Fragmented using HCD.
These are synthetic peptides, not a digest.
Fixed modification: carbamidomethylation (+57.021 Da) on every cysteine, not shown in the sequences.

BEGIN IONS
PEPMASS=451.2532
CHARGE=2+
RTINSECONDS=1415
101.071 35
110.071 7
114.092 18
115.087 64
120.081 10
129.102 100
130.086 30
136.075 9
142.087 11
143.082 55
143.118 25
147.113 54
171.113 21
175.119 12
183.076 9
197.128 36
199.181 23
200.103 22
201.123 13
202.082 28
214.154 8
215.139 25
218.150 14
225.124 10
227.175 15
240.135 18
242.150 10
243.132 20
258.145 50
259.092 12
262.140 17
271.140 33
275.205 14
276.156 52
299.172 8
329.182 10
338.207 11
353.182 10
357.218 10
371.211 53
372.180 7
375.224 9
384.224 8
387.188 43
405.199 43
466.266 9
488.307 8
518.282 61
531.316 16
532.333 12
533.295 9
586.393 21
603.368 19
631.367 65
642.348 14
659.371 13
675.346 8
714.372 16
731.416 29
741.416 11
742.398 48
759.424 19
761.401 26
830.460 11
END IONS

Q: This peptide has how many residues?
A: Number of residues: 8.

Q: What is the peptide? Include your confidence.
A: AAQLLEEK (firm, 99%)

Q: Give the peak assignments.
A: 147.113 -> y1; 276.156 -> y2; 405.199 -> y3; 518.282 -> y4; 631.367 -> y5; 759.424 -> y6; 830.460 -> y7; 143.082 -> b2; 271.140 -> b3; 384.224 -> b4; 129.102 -> y1-H2O; 130.086 -> y1-NH3; 258.145 -> y2-H2O; 387.188 -> y3-H2O; 741.416 -> y6-H2O; 742.398 -> y6-NH3; 371.211 -> y6-H2O 2+; 115.087 -> a2; 199.181 -> LL-CO internal; 200.103 -> AQ internal; 214.154 -> QL-CO internal; 215.139 -> LE-CO internal; 225.124 -> LE-H2O internal; 227.175 -> LL internal; 242.150 -> QL internal; 243.132 -> LE internal; 259.092 -> EE internal; 101.071 -> imm. Q

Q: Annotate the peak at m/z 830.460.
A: At m/z 830.460 the ion is y7, which denotes the last 7 residues (AQLLEEK), charge 1+.